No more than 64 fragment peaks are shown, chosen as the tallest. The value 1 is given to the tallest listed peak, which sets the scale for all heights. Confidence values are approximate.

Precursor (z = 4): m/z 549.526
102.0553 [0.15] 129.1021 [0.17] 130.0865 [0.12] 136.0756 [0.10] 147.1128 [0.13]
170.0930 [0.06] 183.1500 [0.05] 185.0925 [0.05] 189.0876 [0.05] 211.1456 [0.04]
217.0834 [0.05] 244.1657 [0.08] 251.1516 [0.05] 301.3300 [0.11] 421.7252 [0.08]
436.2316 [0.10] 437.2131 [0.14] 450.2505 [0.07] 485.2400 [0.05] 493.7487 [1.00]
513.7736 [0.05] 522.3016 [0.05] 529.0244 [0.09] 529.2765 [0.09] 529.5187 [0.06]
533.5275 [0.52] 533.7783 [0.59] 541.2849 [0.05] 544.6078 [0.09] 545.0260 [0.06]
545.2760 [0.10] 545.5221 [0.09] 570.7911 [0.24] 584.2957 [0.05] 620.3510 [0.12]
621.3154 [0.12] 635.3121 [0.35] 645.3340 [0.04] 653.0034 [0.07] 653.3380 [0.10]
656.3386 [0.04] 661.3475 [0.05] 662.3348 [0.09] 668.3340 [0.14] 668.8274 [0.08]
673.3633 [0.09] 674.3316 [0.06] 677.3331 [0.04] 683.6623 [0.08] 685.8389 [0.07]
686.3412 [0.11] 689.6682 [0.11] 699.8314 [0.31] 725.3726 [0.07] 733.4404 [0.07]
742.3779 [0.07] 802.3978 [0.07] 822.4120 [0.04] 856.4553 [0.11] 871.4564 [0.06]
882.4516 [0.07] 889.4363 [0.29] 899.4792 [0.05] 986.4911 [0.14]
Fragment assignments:
533.7783 → p-CH4SO^4+i
533.5275 → p-CH4SO^4
635.3121 → b11^2
699.8314 → b12^2
570.7911 → b10^2
129.1021 → y1-H2O
102.0553 → E immonium
668.3340 → b6-H2O
147.1128 → y1
130.0865 → y1-NH3
620.3510 → y5-CH4SO
686.3412 → b6
545.2760 → p-NH3^4
545.5221 → p-NH3^4+i
421.7252 → b7^2
683.6623 → b17^3
545.0260 → p-H2O^4
513.7736 → b9^2
677.3331 → y11^2
Match: IRETGERPSNEEIM(+15.99)RFSK
Chance of being right: 90%
Competing matches: none in contention
Chemical formula: C91H151N29O32S
Intensity explained: 44%
From protein: Mitochondrial proton/calcium exchanger protein (Letm1, Q9Z2I0)
Position in protein: 292-309
Residues the ladder does not order: I1-E6, P8-S9, I13-S17

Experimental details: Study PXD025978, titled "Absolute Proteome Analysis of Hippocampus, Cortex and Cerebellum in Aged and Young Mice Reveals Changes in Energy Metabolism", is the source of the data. The sample was obtained from Mus musculus. The peptides come from proteins digested with trypsin. Which instrument and fragmentation? Q Exactive HF and HCD.